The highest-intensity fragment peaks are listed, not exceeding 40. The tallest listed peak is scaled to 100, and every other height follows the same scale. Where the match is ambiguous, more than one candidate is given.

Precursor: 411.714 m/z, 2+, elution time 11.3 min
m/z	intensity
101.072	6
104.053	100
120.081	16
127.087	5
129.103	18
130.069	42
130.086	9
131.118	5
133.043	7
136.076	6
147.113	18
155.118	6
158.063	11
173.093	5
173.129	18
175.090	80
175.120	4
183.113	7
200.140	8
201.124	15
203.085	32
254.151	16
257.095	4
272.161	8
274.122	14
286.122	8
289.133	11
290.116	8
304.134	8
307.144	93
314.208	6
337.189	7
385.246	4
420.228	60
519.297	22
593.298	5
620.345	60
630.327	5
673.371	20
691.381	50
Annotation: y(1) = 147.11 | y(2) = 307.14 | y(3) = 420.23 | y(4) = 519.30 | y(5) = 620.35 | y(6) = 691.38 | b(2) = 203.09 | b(3) = 304.13 | y(1)-H2O = 129.10 | y(1)-NH3 = 130.09 | y(2)-H2O = 289.13 | y(2)-NH3 = 290.12 | y(6)-H2O = 673.37 | y(6)-H2O(2+) = 337.19 | b(3)-H2O = 286.12 | a(2) = 175.09 | AT internal = 173.09 | TV-CO internal = 173.13 | TV-H2O internal = 183.11 | TV internal = 201.12 | ATV-H2O internal = 254.15 | ATV internal = 272.16 | IC[Carbamidomethyl] internal = 274.12 | TVI internal = 314.21 | ATVI internal = 385.25 | imm(M) = 104.05 | imm(C(cam)) = 133.04
Candidate sequences:
  MATVIC[Carbamidomethyl]K, 99%
Modified residues: carbamidomethylation on C6 | Calculated mass: 821.4139 Da | Backbone bonds with an ion: 6 of 6 | Source protein: 40S ribosomal protein S18, putative (PF3D7_1126200, Q8IIA2) | Position in protein: 42-48 | Taxon: Plasmodium falciparum

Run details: Biological source: Plasmodium falciparum 3D7. Sample details: strain: 3D7; material: gametocytes; extract: acid-extracted histones, in-gel digest. Proteins were subjected to digestion with trypsin. Measured on Q Exactive Plus.